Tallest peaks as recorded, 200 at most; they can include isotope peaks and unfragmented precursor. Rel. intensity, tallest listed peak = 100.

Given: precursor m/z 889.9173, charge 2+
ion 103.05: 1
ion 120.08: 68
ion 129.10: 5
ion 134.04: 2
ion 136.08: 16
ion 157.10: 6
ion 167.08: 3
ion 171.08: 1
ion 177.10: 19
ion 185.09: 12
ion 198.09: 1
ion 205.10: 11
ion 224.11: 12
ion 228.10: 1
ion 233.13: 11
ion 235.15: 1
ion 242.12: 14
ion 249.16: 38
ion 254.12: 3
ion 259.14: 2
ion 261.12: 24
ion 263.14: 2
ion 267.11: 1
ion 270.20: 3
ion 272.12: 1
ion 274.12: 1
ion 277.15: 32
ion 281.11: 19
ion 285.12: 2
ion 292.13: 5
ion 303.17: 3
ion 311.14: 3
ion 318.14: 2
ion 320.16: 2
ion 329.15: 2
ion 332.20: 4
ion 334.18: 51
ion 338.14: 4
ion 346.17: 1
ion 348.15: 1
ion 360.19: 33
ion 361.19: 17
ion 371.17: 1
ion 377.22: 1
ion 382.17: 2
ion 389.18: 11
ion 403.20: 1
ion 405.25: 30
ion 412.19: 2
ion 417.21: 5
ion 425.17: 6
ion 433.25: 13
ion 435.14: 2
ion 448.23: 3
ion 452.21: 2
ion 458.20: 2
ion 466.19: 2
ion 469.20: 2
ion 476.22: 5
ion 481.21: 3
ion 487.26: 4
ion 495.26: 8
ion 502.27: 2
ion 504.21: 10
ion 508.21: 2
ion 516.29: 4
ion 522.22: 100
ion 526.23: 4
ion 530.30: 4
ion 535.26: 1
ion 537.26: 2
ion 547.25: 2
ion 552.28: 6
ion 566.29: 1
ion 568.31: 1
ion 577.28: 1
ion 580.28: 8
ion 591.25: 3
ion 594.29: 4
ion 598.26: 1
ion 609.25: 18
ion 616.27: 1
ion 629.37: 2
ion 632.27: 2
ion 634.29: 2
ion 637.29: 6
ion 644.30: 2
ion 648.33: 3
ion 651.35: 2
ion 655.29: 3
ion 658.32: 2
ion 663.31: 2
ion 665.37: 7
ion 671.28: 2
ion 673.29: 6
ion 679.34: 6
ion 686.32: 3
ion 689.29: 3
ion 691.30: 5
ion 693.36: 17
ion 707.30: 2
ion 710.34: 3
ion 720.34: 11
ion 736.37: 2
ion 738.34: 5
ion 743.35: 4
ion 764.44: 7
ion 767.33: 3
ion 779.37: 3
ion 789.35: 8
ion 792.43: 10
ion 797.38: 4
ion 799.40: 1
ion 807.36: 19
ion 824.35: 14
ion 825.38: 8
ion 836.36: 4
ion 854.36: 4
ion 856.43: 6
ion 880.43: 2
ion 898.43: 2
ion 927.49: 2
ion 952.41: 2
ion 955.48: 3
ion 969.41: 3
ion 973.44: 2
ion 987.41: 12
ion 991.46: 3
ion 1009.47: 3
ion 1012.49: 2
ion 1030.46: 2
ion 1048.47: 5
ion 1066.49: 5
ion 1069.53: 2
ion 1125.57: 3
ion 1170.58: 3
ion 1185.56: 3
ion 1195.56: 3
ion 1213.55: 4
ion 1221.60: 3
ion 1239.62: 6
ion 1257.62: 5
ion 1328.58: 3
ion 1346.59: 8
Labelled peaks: 134.04 (y1 +D), 281.11 (y2 +F), 338.14 (y3 +G), 425.17 (y4 +S), 522.22 (y5 +P), 609.25 (y6 +S), 767.33 (y8 +GT), 987.41 (y10 +YG), 1346.59 (y13 +PYV), 277.15 (b2 +YL), 334.18 (b3 +G), 433.25 (b4 +V), 530.30 (b5 +P), 693.36 (b6 +Y), 792.43 (b7 +V), 1069.53 (b10 +YGG), 1170.58 (b11 +T), 1257.62 (b12 +S), 504.21 (y5-18), 591.25 (y6-18), 1328.58 (y13-18), 259.14 (b2-18), 249.16 (a2), 405.25 (a4), 665.37 (a6), 129.10 (internal GV-28), 157.10 (internal GV), 167.08 (internal SP-18), 177.10 (internal GF-28), 185.09 (internal SP), 205.10 (internal GF), 233.13 (internal PY-28), 235.15 (internal YV-28), 261.12 (internal PY), 263.14 (internal YV), 272.12 (internal SPS), 274.12 (internal SGF-18), 292.13 (internal SGF), 320.16 (internal VYG), 329.15 (internal SPSG), 360.19 (internal VPY), 417.21 (internal GVPY), 580.28 (internal PYVYG), 637.29 (internal PYVYGG), 120.08 (imm. F), 136.08 (imm. Y)
Sequence: YLGVPYVYGGTSPSGFD (secure)
Modifications: none
Formula: C84H115N17O26
Monoisotopic mass: 1777.8199 Da
Matched intensity: 64%
Source protein: NlpC/P60 family protein (BGL52_09555, A0AAN1EZG2)
Organism: Lacticaseibacillus casei
Precursor neutral mass: 1777.820 Da
Cleavage: one end was not made by the enzyme

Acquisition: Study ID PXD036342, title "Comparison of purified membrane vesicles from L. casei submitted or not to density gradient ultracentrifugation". Organism(s): Lacticaseibacillus casei BL23. Recorded for this sample: strain: BL23; genome: NC_010999; material: membrane vesicles from culture supernatant; medium: MRS; time: 24 h growth; extract: vesicles by ultracentrifugation only; fraction: intense gel band 1. Digest: trypsin. Instrument = Orbitrap Exploris 480.